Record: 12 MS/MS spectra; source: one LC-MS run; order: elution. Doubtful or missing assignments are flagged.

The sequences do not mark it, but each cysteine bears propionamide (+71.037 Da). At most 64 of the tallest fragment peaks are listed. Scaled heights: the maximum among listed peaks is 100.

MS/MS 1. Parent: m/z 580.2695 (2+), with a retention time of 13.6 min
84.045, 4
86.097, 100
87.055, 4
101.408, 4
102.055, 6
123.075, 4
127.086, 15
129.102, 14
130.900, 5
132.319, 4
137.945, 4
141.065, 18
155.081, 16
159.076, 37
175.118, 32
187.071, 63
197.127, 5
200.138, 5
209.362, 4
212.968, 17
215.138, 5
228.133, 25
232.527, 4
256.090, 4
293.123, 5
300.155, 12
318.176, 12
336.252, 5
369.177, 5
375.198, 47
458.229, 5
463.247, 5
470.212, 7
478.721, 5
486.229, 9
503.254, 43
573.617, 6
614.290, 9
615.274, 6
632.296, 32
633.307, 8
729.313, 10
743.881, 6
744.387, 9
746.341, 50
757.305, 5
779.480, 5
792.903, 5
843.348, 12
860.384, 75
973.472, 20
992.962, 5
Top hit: GELNNEQGE(+14.02)R (90%)
Elemental formula: C45H74N16O20 | Matched intensity: 74% | From protein: Sodium/potassium-transporting ATPase subunit beta (ATP1B1, G3MWR4) | Species: Bos taurus | Order not fixed by the main ion series: G1-E2
Assignments:
84.045: immonium E-H2O
86.097: immonium L/I
87.055: immonium N
102.055: immonium E
159.076: a(2)
175.118: y(1)
187.071: b(2)
200.138: int LN-CO
228.133: int LN
300.155: b(3)
318.176: y(2)
375.198: y(3)
478.721: y(8)-NH3 2+
486.229: y(4)-NH3
503.254: y(4)
614.290: y(5)-H2O
615.274: y(5)-NH3
632.296: y(5)
729.313: y(6)-NH3
746.341: y(6)
860.384: y(7)
973.472: y(8)

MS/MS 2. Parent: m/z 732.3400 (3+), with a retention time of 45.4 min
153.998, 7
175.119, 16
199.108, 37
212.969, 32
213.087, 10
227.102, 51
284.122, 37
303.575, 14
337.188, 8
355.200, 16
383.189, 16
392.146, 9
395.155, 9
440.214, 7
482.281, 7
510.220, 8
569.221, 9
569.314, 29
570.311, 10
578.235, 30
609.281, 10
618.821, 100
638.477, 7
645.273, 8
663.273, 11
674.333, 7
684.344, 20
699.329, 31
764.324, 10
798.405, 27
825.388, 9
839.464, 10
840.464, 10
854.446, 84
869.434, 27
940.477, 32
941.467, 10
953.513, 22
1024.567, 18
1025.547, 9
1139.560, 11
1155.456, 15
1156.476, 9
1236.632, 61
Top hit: M(+15.99)DKNASTFEDVAAVSSSYQK at M+1 (90%)
Elemental formula: C92H144N24O36S | Matched intensity: 23% | From protein: Src substrate cortactin (CTTN, Q1RMR3) | Species: Bos taurus | Order not fixed by the main ion series: M1-S6, F8-D10, S15-K20
Assignments:
392.146: int FED
569.221: b(10)-H2O 2+
578.235: b(10) 2+
645.273: b(6)-H2O
663.273: b(6)
699.329: y(6)
764.324: b(7)
798.405: y(7)
869.434: y(8)
940.477: y(9)
1155.456: b(10)

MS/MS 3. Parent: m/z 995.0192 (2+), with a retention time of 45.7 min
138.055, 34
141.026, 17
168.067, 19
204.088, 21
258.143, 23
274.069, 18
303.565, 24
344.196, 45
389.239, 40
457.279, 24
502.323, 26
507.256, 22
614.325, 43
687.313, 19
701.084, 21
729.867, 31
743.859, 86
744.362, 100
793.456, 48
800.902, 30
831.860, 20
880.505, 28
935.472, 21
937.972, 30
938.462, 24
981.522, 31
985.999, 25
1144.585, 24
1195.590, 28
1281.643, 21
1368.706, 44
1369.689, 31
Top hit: IPFVYSHYTSPGHIIEK at M+1 (99%)
Elemental formula: C95H138N22O25 | Matched intensity: 63% | Order not fixed by the main ion series: P2-V4, P11-H13, I15-K17
Assignments:
258.143: y(2)-H2O
344.196: int PFV
389.239: y(3)
457.279: b(4)
502.323: y(4)
507.256: int PFVY
743.859: b(13) 2+
744.362: b(13) 2+ iso1
793.456: y(7)
880.505: y(8)
937.972: y(16) 2+
981.522: y(9)
985.999: prec-NH3 2+
1144.585: y(10)
1195.590: b(10)
1281.643: y(11)
1368.706: y(12)

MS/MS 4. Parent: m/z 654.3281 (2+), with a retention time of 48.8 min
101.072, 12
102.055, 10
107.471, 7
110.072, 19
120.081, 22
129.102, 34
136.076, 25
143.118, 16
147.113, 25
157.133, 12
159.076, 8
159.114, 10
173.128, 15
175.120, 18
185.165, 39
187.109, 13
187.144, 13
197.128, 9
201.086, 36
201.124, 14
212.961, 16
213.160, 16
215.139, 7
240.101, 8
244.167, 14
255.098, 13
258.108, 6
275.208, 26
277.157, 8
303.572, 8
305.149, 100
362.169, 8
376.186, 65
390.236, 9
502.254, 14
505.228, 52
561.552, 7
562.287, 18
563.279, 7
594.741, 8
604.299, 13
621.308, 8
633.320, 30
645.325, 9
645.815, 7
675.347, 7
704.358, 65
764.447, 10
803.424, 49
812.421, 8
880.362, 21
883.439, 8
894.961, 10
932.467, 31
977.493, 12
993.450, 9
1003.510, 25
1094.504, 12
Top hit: (+27.99)-YLAEVAAGDDKK (90%)
Elemental formula: C57H90N14O21 | Matched intensity: 59% | From protein: 14-3-3 protein zeta/delta (YWHAZ, P63103) | Species: Bos taurus | Order not fixed by the main ion series: Y1-L2, G8-D9
Assignments:
102.055: immonium E
129.102: y(1)-H2O
136.076: immonium Y
147.113: y(1)
201.086: int AE
275.208: y(2)
277.157: a(2)
305.149: b(2)
376.186: b(3)
390.236: y(3)
502.254: y(10) 2+
505.228: b(4)
562.287: y(5)
604.299: b(5)
633.320: y(6)
645.325: prec-H2O 2+
645.815: prec-NH3 2+
704.358: y(7)
803.424: y(8)
932.467: y(9)
1003.510: y(10)

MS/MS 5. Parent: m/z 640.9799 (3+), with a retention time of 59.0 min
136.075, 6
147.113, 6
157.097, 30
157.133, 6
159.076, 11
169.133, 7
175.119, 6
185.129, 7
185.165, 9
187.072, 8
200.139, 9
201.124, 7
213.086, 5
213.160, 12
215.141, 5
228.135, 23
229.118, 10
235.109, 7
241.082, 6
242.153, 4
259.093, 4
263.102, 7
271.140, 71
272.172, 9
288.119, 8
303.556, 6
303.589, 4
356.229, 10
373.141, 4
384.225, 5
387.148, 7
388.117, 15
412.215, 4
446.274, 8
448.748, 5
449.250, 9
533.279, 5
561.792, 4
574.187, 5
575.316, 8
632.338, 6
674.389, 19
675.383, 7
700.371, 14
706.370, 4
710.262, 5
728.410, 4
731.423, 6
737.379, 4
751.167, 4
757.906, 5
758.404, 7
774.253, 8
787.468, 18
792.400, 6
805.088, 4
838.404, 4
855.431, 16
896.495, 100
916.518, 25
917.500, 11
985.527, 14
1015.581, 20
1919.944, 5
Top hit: EEM(+15.99)GEEAIVELVENGKK at M+1 (99%)
Elemental formula: C80H134N20O32S | Matched intensity: 22% | From protein: Myosin-9 (MYH9, F1MQ37) | Species: Bos taurus | Order not fixed by the main ion series: G4-I8, N14-K16
Assignments:
147.113: y(1)
241.082: b(2)-H2O
259.093: b(2)
388.117: b(3)-H2O
446.274: y(4)
574.187: b(5)-H2O
575.316: y(5)
674.389: y(6)
757.906: y(14) 2+
758.404: y(14) 2+ iso1
774.253: b(7)-H2O
787.468: y(7)
916.518: y(8)
1015.581: y(9)

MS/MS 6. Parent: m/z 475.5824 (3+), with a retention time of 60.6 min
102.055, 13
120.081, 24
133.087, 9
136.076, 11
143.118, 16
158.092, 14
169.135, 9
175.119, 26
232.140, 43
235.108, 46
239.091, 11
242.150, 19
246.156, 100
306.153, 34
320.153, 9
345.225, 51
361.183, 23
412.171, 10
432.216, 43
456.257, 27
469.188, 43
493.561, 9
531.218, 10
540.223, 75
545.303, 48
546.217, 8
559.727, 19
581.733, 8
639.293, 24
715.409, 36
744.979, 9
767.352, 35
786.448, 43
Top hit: (+27.99)-HVGM(+15.99)AVAGLLADAR (85%); anything else (15%)
Elemental formula: C60H101N19O19S | Matched intensity: 59% | From protein: Proteasome subunit alpha type-3 (PSMA3, Q58DU5) | Species: Bos taurus | Order not fixed by the main ion series: H1-M4
Assignments:
158.092: y(1)-NH3
175.119: y(1)
242.150: int AVA
246.156: y(2)
320.153: b(6) 2+
361.183: y(3)
432.216: y(4)
469.188: b(4)
540.223: b(5)
545.303: y(5)
639.293: b(6)
715.409: y(7)
767.352: b(8)
786.448: y(8)

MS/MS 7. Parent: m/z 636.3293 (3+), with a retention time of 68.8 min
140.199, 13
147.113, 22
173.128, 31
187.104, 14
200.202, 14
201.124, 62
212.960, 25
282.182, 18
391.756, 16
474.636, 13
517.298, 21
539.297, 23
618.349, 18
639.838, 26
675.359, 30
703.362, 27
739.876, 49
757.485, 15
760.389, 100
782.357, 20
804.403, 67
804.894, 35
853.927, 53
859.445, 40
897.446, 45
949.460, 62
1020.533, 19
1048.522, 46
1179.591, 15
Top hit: no peptide assigned

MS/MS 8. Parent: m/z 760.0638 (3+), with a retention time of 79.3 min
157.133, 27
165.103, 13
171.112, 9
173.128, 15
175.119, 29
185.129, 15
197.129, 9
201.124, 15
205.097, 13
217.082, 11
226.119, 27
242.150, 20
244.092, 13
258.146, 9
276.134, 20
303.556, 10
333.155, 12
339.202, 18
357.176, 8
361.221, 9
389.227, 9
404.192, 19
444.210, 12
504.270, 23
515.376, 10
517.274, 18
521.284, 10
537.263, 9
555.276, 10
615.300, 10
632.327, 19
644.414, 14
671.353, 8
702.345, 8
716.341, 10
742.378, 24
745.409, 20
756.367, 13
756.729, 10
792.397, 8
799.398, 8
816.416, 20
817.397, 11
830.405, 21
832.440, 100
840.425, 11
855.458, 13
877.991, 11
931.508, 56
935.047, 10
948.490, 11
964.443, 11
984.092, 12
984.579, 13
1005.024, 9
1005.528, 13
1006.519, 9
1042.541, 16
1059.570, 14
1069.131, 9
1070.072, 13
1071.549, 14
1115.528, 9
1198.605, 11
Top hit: AIGFQPQLSEFQVSLQDLEK at M+1 (99%)
Elemental formula: C103H161N25O33 | Matched intensity: 60% | From protein: Nuclease EXOG, mitochondrial (EXOG, E1BAZ9) | Species: Bos taurus | Order not fixed by the main ion series: A1-I2, F4-Q5, P6-Q7, S9-E10, D17-K20
Assignments:
157.133: a(2)
171.112: int IG
173.128: int LS-CO
185.129: b(2)
201.124: int LS
205.097: int GF
217.082: int SE
226.119: int QP
242.150: b(3)
244.092: int QD
258.146: y(2)-H2O
276.134: int FQ
333.155: int GFQ
339.202: int PQL
357.176: int LQD
444.210: int SLQD
504.270: y(4)
517.274: b(5)
521.284: y(9)-H2O 2+
555.276: int PQLSE
615.300: y(5)-NH3
632.327: y(5)
702.345: int PQLSEF
742.378: b(7)
745.409: y(6)
832.440: y(7)
855.458: b(8)
931.508: y(8)
1042.541: y(9)-NH3
1059.570: y(9)
1071.549: b(10)

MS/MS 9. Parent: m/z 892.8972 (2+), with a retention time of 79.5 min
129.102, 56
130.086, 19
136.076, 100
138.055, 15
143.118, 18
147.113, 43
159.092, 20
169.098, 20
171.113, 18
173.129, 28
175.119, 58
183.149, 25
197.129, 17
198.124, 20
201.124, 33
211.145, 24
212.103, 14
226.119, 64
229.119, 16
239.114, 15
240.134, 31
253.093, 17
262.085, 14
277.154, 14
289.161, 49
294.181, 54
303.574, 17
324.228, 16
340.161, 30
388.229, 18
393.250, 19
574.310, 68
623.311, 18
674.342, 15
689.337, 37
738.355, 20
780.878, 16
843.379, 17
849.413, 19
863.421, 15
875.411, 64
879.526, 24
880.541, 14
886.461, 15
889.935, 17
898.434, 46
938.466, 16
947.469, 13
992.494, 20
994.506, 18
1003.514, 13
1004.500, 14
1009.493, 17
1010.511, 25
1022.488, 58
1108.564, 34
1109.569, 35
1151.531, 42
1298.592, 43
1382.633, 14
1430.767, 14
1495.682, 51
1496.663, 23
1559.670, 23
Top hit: PQNM(+15.99)FEFWDWVGGR (99%)
Elemental formula: C83H109N21O22S | Matched intensity: 36% | From protein: Glucose-6-phosphate isomerase (GPI, Q3ZBD7) | Species: Bos taurus | Peptide ends: one end was not made by the enzyme | Order not fixed by the main ion series: P1-Q2
Assignments:
159.092: immonium W
175.119: y(1)
198.124: a(2)
226.119: b(2)
289.161: y(3)
340.161: b(3)
388.229: y(4)
574.310: y(5)
689.337: y(6)
875.411: y(7)
1022.488: y(8)
1151.531: y(9)
1298.592: y(10)
1495.682: y(12)-CH4SO
1559.670: y(12)

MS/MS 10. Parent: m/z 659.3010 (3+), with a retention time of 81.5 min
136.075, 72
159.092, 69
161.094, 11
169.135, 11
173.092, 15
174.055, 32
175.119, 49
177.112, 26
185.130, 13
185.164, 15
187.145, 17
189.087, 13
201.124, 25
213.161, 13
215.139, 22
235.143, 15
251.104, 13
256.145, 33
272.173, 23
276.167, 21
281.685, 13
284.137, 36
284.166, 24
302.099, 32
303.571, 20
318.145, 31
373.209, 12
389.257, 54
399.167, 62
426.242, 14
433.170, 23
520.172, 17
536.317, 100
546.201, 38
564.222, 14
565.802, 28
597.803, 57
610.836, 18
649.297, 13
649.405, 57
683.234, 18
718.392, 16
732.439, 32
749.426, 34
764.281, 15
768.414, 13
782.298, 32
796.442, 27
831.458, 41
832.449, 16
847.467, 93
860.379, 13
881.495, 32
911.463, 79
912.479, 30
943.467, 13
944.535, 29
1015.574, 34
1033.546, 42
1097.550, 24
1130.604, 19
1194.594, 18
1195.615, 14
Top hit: VW(+31.99)DEGYPWDM(+15.99)LFITR (90%)
Elemental formula: C92H126N20O27S | Matched intensity: 58% | From protein: Flavin-containing monooxygenase 3 (FMO3, Q8HYJ9) | Species: Bos taurus | Order not fixed by the main ion series: V1-W2, E4-Y6
Assignments:
136.075: immonium Y
159.092: immonium W
175.119: y(1)
276.167: y(2)
302.099: int DEG
318.145: b(2)
389.257: y(3)
399.167: int PWD
433.170: b(3)
536.317: y(4)
546.201: int PWDM(+15.99)
565.802: y(9)-CH4SO 2+
597.803: y(9) 2+
649.405: y(5)
732.439: y(6)-CH4SO
764.281: b(6)-H2O
782.298: b(6)
796.442: y(6)
847.467: y(7)-CH4SO
911.463: y(7)
1033.546: y(8)-CH4SO
1097.550: y(8)
1130.604: y(9)-CH4SO
1194.594: y(9)

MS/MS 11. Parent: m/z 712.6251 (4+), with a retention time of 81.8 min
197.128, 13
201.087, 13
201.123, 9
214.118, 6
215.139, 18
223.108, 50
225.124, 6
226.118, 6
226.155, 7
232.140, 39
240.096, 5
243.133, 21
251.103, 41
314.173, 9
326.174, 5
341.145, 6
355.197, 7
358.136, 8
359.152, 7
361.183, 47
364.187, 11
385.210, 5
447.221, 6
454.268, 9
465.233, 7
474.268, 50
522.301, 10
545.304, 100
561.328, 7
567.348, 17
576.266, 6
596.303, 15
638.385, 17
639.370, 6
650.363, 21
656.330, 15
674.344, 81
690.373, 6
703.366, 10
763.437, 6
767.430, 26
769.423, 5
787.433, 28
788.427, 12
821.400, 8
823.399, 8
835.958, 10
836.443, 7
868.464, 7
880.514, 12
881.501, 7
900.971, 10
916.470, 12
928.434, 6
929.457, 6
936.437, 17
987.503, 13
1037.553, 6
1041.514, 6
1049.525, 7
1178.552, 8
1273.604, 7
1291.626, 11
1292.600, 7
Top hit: SYLTEQVNQDLPKEVLAELEALEGR at M+3 (98%)
Elemental formula: C124H202N32O44 | Matched intensity: 73% | Order not fixed by the main ion series: S1-Y2, E5-V7, N8-D10, P12-E14, V15-L16, G24-R25
Assignments:
197.128: int LT-H2O
201.087: int AE
214.118: int VN
215.139: int LT
223.108: a(2)
225.124: int EL-H2O
226.155: int PK
232.140: y(2)
243.133: int EL
251.103: b(2)
314.173: int LAE
355.197: int PKE
358.136: int NQD
361.183: y(3)
364.187: b(3)
385.210: y(7)-H2O 2+
447.221: b(4)-H2O
454.268: int DLPK
465.233: b(4)
474.268: y(4)
545.304: y(5)
567.348: int PKEVL
576.266: b(5)-H2O
638.385: int PKEVLA
656.330: y(6)-H2O
674.344: y(6)
769.423: y(7)-H2O
787.433: y(7)
821.400: b(7)
823.399: b(14) 2+
916.470: y(8)
987.503: y(9)
1178.552: b(10)
1273.604: b(11)-H2O
1291.626: b(11)

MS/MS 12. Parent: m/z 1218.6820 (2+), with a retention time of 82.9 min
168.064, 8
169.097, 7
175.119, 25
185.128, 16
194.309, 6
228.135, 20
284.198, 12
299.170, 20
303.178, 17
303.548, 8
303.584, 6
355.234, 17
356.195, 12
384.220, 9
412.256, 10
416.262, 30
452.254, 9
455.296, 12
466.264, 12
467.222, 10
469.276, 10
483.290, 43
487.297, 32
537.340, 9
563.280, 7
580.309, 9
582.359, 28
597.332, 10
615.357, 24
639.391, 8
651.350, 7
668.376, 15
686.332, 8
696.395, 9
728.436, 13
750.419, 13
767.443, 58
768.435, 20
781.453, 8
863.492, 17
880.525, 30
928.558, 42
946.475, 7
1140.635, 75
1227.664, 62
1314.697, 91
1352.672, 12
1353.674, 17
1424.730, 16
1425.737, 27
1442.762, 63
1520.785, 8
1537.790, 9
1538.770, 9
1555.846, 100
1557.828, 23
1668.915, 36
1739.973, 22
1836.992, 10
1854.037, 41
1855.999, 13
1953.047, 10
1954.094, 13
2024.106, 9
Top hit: ALVQAVNAILQSSPDSLLQALQR at M+1 (99%)
Elemental formula: C106H183N31O34 | Matched intensity: 76% | From protein: Indoleamine 2,3-dioxygenase 2 (IDO2, E1BPE1) | Species: Bos taurus | Order not fixed by the main ion series: A1-L2, P14-D15, S16-L17
Assignments:
175.119: y(1)
185.128: b(2)
228.135: int VQ
284.198: b(3)
299.170: int VQA
303.178: y(2)
355.234: int ILQ
356.195: int AVNA
412.256: b(4)
416.262: y(3)
455.296: a(5)
466.264: b(5)-NH3
483.290: b(5)
487.297: y(4)
582.359: b(6)
615.357: y(5)
696.395: b(7)
728.436: y(6)
750.419: b(8)-NH3
767.443: b(8)
863.492: b(9)-NH3
880.525: b(9)
928.558: y(8)
1140.635: y(10)
1227.664: y(11)
1314.697: y(12)
1424.730: y(13)-H2O
1425.737: y(13)-NH3
1442.762: y(13)
1555.846: y(14)
1668.915: y(15)
1739.973: y(16)
1836.992: y(17)-NH3
1953.047: y(18)
2024.106: y(19)

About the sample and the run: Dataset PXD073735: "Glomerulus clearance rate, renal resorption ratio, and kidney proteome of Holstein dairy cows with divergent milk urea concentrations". Species sampled: Bos taurus. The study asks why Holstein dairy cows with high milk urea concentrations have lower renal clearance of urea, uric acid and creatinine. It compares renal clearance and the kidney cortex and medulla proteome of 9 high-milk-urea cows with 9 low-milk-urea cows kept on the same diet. Sample conditions: strain: German Holstein; material: kidney cortex and medulla; medium: total mixed ration, 15% crude protein. For digestion, trypsin was used. Acquired on Q Exactive HF.